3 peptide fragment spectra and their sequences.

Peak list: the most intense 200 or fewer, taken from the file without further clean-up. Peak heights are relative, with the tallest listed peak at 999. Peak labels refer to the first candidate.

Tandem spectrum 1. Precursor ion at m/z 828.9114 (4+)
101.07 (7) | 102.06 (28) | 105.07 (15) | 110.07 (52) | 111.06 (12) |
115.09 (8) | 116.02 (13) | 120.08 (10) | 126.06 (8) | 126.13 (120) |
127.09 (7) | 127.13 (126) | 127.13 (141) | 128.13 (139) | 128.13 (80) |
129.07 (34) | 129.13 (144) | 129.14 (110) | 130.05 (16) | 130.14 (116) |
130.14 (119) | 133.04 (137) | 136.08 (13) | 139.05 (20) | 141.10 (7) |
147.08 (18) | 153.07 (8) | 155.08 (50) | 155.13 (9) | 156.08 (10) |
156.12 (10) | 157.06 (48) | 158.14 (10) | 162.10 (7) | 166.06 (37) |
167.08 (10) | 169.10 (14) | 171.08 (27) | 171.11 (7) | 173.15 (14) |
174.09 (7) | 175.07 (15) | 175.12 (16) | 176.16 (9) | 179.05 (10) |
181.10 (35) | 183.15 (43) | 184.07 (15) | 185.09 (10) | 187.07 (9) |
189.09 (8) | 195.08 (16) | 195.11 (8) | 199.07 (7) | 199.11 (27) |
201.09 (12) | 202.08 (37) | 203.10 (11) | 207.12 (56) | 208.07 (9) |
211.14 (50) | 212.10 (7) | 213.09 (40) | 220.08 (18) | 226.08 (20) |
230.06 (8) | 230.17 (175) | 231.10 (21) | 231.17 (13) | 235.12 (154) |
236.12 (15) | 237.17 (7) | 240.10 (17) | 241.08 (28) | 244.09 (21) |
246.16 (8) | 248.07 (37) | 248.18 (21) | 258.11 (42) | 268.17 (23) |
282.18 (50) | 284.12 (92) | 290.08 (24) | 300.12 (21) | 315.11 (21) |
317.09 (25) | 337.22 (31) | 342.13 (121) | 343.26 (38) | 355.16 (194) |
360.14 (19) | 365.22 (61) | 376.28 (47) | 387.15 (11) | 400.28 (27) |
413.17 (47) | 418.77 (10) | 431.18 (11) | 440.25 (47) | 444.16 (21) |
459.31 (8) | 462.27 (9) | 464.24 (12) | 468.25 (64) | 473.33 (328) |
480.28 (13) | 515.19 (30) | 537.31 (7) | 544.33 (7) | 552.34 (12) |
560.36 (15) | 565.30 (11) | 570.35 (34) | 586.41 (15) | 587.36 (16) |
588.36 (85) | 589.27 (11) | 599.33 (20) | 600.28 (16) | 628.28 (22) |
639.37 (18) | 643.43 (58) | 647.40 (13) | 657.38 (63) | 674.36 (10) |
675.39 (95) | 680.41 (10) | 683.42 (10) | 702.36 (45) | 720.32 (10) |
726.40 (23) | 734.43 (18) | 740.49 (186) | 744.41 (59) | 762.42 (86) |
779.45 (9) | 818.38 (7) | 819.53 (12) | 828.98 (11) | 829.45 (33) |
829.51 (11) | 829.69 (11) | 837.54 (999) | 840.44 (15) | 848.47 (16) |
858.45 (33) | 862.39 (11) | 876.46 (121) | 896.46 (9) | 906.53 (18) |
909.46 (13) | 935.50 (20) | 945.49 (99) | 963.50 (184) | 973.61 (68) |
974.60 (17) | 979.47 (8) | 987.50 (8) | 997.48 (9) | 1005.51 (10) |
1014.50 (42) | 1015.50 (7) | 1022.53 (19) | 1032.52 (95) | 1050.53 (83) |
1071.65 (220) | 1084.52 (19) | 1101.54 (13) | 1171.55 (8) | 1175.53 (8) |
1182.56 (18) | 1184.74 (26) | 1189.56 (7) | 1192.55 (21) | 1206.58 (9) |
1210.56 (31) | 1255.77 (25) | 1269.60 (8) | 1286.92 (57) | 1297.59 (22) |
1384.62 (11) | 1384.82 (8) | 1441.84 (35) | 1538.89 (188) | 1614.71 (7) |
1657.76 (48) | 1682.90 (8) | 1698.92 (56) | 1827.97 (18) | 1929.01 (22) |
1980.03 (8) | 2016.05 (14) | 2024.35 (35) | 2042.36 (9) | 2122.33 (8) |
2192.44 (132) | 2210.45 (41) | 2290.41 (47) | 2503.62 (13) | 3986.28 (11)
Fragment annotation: 376.28 (y1) | 473.33 (y2) | 237.17 (y2²⁺) | 586.41 (y3) | 643.43 (y4) | 740.49 (y5) | 837.54 (y6) | 1071.65 (y8) | 1184.74 (y9) | 1255.77 (y10) | 1384.82 (y11) | 1441.84 (y12) | 1538.89 (y13) | 1698.92 (y14) | 1827.97 (y15) | 1929.01 (y16) | 2016.05 (y17) | 343.26 (b1) | 400.28 (b2) | 588.36 (b4) | 675.39 (b5) | 762.42 (b6) | 876.46 (b7) | 963.50 (b8) | 1050.53 (b9) | 1210.56 (b10) | 1297.59 (b11) | 1384.62 (b12) | 1614.71 (b14) | 570.35 (b4-H2O) | 657.38 (b5-H2O) | 744.41 (b6-H2O) | 858.45 (b7-H2O) | 945.49 (b8-H2O) | 1032.52 (b9-H2O) | 1192.55 (b10-H2O) | 459.31 (a3) | 560.36 (a4) | 647.40 (a5) | 734.43 (a6) | 848.47 (a7) | 935.50 (a8) | 1022.53 (a9) | 1182.56 (a10) | 1269.60 (a11) | 127.09 (internal PG-CO) | 147.08 (internal SS-CO) | 155.08 (internal PG) | 157.06 (internal SS-H2O) | 171.08 (internal ST-H2O) | 171.11 (internal GL) | 174.09 (internal SN-CO) | 175.07 (internal SS) | 183.15 (internal IP-CO) | 184.07 (internal SN-H2O) | 187.07 (internal GE) | 189.09 (internal ST) | 195.11 (internal PP) | 201.09 (internal EA) | 202.08 (internal SN) | 203.10 (internal TE-CO) | 207.12 (internal PH-CO) | 211.14 (internal IP) | 213.09 (internal TE-H2O) | 220.08 (internal SC(+57.02)-CO) | 230.06 (internal SC(+57.02)-H2O) | 231.10 (internal TE) | 235.12 (internal PH) | 240.10 (internal GEA-H2O) | 248.07 (internal SC(+57.02)) | 258.11 (internal GEA) | 268.17 (internal PGL) | 282.18 (internal AIP) | 284.12 (internal PGE) | 290.08 (internal EC(+57.02)) | 315.11 (internal C(+57.02)PG) | 355.16 (internal PGEA) | 365.22 (internal PPGL) | 444.16 (internal EC(+57.02)PG) | 462.27 (internal PPGLP) | 468.25 (internal PGEAI) | 565.30 (internal PGEAIP) | 599.33 (internal PHPPGL) | 102.06 (immonium E) | 110.07 (immonium H) | 133.04 (immonium C(cam)) | 230.17 (intact tag) | 126.13 (reporter) | 127.13 (reporter) | 127.13 (reporter) | 128.13 (reporter) | 128.13 (reporter) | 129.13 (reporter) | 129.14 (reporter) | 130.14 (reporter) | 130.14 (reporter) | 231.17 (intact tag iso1) | 236.12 (internal PH iso1)
ID: (+229.16)-LGSTSSNSSC(+57.02)SSTEC(+57.02)PGEAIPHPPGLPK(+229.16)
Confidence: firm
Close rivals: none in contention
Chemical formula: C133[13C]8H228N36[15N]2O49S2

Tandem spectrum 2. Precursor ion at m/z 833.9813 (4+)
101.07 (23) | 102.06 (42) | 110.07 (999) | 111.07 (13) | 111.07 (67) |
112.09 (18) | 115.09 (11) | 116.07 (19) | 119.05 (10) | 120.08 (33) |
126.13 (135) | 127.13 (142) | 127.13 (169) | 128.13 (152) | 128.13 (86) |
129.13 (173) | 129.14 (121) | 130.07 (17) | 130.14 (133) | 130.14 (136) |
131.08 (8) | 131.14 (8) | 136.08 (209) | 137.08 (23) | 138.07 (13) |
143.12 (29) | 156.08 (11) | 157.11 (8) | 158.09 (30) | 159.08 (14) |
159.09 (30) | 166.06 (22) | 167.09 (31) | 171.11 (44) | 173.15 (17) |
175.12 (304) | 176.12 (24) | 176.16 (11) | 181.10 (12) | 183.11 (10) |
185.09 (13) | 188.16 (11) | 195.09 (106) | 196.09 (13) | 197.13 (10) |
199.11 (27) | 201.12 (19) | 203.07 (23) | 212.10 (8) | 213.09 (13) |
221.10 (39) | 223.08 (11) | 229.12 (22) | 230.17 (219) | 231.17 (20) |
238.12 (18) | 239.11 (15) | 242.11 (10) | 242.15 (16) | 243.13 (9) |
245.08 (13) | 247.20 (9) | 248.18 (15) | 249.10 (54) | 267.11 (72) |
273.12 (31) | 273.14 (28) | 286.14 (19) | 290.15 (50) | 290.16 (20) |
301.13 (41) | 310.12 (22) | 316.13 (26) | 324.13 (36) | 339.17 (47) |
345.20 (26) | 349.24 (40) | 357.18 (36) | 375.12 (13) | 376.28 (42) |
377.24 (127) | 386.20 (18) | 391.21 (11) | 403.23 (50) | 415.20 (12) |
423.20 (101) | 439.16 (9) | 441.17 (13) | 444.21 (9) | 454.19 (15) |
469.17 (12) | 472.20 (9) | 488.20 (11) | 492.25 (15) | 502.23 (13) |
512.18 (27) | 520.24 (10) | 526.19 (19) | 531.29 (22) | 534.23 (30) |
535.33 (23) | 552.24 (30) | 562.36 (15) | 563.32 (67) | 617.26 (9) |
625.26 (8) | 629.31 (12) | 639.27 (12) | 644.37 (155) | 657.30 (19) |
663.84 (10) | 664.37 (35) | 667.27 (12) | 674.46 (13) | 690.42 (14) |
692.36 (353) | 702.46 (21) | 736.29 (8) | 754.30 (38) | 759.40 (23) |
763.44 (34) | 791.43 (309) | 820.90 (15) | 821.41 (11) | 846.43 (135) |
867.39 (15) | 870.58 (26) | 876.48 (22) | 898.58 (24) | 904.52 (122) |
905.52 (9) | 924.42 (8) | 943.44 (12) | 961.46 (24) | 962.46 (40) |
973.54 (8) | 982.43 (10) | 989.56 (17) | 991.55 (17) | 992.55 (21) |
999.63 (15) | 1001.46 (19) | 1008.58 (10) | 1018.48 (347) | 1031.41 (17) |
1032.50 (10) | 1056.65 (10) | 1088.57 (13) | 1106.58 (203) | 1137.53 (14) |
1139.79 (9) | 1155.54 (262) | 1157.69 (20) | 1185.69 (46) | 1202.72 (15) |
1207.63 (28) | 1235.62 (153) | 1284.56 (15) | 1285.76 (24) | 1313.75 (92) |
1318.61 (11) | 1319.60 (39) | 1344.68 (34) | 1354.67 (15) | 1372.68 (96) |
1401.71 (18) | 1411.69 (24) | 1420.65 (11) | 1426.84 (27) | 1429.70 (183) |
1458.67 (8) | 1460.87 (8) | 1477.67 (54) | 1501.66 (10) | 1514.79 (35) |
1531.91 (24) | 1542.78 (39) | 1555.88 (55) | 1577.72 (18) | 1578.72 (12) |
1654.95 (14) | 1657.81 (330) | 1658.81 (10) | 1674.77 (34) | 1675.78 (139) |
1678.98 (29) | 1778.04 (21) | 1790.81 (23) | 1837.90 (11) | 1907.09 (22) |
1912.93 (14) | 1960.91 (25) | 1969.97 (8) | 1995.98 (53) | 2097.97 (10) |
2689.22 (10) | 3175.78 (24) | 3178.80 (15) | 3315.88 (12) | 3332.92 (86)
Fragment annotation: 376.28 (y1) | 562.36 (y2) | 690.42 (y3) | 876.48 (y5) | 989.56 (y6) | 1460.87 (y8) | 1531.91 (y9) | 1678.98 (y10) | 1778.04 (y11) | 1907.09 (y12) | 345.20 (b1) | 702.46 (b2) | 898.58 (b4) | 999.63 (b5) | 1056.65 (b6) | 1185.69 (b7) | 1313.75 (b8) | 1426.84 (b9) | 1555.88 (b10) | 1654.95 (b11) | 674.46 (a2) | 870.58 (a4) | 1157.69 (a7) | 1285.76 (a8) | 3332.92 (precursor) | 101.07 (immonium Q) | 102.06 (immonium E) | 120.08 (immonium F) | 159.09 (immonium W) | 230.17 (intact tag) | 126.13 (reporter) | 127.13 (reporter) | 127.13 (reporter) | 128.13 (reporter) | 128.13 (reporter) | 129.13 (reporter) | 129.14 (reporter) | 130.14 (reporter) | 130.14 (reporter) | 131.14 (reporter) | 231.17 (intact tag iso1)
ID: (+229.16)-DK(+229.16)PVTGEQIEVFANK(+229.16)LGEQWK(+229.16)
Confidence: good
Close rivals: none in contention
Chemical formula: C141[13C]16H250N32[15N]4O42

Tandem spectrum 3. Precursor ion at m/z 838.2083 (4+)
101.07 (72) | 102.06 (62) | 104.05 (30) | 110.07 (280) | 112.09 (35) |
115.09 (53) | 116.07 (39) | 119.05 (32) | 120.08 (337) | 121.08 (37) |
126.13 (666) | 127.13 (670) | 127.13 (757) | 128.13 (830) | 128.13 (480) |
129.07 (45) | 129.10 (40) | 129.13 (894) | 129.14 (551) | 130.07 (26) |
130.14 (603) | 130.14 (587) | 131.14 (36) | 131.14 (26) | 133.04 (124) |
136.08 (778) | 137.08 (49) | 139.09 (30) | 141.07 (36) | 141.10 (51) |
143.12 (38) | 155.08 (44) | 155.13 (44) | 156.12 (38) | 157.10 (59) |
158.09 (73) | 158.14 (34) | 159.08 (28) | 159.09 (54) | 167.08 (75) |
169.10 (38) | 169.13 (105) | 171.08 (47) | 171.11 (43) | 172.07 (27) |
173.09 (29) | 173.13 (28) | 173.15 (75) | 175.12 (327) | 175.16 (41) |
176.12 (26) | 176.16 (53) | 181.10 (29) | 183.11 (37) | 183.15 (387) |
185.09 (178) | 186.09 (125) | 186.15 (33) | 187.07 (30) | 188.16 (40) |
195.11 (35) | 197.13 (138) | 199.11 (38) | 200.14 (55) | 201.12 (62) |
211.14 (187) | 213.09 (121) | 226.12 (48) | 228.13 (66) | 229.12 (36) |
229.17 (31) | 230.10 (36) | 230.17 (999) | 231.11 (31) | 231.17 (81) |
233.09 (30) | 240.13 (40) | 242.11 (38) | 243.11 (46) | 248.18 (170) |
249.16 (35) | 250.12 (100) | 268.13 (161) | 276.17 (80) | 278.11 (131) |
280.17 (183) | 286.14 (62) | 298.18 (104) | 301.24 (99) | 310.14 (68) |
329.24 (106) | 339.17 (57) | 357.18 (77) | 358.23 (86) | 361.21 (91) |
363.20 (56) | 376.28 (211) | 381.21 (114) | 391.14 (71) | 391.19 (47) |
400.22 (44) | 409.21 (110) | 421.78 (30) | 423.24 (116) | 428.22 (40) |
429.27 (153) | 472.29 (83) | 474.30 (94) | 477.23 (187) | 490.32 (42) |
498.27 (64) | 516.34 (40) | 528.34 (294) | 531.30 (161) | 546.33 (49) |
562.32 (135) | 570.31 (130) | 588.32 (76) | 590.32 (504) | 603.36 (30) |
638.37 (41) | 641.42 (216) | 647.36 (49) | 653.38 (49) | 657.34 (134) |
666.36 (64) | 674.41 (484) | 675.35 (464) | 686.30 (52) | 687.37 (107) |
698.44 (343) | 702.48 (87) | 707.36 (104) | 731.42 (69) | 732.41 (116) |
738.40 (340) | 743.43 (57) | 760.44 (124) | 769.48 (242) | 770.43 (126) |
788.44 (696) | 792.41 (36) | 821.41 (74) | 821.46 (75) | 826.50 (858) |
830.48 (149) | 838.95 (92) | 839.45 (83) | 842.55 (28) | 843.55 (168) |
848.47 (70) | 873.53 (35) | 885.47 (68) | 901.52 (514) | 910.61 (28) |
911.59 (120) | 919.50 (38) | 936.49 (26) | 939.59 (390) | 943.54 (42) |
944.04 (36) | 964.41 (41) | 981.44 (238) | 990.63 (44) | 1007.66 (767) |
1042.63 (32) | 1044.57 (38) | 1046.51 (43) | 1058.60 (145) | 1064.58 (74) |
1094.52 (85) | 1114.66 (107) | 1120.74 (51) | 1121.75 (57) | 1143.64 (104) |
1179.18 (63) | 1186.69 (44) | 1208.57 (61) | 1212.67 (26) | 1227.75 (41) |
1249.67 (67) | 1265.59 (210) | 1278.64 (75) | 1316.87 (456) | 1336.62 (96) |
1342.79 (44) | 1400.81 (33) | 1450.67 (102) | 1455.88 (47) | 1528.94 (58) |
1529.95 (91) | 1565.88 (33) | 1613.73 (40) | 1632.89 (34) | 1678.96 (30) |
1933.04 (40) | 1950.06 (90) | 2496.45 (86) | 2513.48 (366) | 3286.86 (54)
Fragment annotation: 175.12 (y1) | 910.61 (y6) | 1007.66 (y7) | 1120.74 (y8) | 1316.87 (y10) | 1528.94 (y12) | 477.23 (b2) | 590.32 (b3) | 687.37 (b4) | 885.47 (b6) | 158.09 (y1-NH3) | 990.63 (y7-NH3) | 562.32 (a3) | 112.09 (immonium R-NH3) | 120.08 (immonium F) | 133.04 (immonium C(cam)) | 230.17 (intact tag) | 126.13 (reporter) | 127.13 (reporter) | 127.13 (reporter) | 128.13 (reporter) | 128.13 (reporter) | 129.13 (reporter) | 129.14 (reporter) | 130.14 (reporter) | 130.14 (reporter) | 131.14 (reporter) | 131.14 (reporter) | 121.08 (immonium F iso1) | 176.12 (y1 iso1) | 231.17 (intact tag iso1) | 1121.75 (y8 iso1) | 1529.95 (y12 iso1)
ID: (+229.16)-SC(+57.02)LPPTC(+57.02)FTTPSTAAPDPVLPPLPAK(+229.16)R
Confidence: good
Close rivals: none in contention
Chemical formula: C145[13C]8H247N35[15N]2O42S2

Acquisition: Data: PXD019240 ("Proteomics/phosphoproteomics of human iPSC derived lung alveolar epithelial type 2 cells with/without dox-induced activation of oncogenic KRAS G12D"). organism=Homo sapiens. Digest: trypsin. Measurements were performed with Q Exactive HF-X as the instrument. The peak lists were processed by MaxQuant, which moves fragments of known charge to their 1+ m/z.